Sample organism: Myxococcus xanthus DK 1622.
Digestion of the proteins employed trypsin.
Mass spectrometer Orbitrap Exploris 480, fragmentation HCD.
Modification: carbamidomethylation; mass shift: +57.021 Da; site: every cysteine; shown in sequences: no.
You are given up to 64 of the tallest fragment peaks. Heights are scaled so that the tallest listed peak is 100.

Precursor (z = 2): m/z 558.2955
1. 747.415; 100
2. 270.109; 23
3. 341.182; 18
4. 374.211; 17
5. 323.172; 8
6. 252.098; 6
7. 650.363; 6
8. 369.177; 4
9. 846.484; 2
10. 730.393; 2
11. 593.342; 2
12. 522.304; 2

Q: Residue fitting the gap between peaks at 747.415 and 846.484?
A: gap=99.069; residue=valine (V); residue mass=99.068

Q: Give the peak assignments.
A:
y4 522.304
y5 593.342
y6 650.363
y7 747.415
y7++ 374.211
y8 846.484
b3 270.109
b4 369.177
y7-NH3 730.393
b3-H2O 252.098
a4 341.182

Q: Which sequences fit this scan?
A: DGPVPGAAYLR (prob. 0.99)

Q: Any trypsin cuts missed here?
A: Zero.

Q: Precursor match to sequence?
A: The calculated m/z equals 558.2958; accordingly, the error equals -0.6 ppm.